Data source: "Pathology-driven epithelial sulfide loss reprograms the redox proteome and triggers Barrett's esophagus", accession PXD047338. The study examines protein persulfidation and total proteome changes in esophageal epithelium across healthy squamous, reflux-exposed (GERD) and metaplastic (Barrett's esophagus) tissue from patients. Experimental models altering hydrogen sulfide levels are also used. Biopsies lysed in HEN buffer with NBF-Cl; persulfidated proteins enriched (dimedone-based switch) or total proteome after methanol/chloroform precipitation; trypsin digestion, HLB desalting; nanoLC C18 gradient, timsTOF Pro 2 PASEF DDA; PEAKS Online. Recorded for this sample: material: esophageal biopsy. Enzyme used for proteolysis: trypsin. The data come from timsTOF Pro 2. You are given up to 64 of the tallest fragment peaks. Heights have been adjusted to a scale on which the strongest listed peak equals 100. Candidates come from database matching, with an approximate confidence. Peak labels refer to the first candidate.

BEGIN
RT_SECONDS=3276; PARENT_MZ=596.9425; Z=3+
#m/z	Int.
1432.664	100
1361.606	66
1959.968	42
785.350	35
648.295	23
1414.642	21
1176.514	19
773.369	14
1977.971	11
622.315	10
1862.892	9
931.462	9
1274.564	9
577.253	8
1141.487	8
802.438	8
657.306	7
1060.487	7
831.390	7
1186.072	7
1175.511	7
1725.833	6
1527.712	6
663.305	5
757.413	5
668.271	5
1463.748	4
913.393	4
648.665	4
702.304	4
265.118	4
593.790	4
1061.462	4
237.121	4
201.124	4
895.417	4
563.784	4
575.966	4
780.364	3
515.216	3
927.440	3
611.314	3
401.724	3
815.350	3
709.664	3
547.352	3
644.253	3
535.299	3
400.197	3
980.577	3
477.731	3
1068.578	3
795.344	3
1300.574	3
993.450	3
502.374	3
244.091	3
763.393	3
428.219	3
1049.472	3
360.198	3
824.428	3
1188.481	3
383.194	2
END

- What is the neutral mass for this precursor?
  Neutral mass: 1787.806 Da; formula: (m/z − 1.00728) × 3.

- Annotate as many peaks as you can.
  577.253 -> y5, 648.295 -> y6 +A, 785.350 -> y7 +H, 1060.487 -> y9 +FQ, 1175.511 -> y10 +D, 1274.564 -> y11 +V, 1361.606 -> y12 +S, 1432.664 -> y13 +A, 773.369 -> y14^2 +L, 244.091 -> b3 +GAD, 428.219 -> b5 +LA, 895.417 -> y8-H2O, 1414.642 -> y13-H2O, 1527.712 -> y14-H2O

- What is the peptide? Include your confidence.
  1. GADLASVDFQHASEDAR	very strong

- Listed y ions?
  y5, y6, y7, y9, y10, y11, y12, y13 and y14.

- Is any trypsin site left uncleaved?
  None.

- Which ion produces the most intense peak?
  The peak at m/z 1432.664 is assigned to y13, which represents the last 13 residues (ASVDFQHASEDAR), charge 1+.

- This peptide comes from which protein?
  Leukocyte elastase inhibitor (SERPINB1, P30740), residues 113 to 129.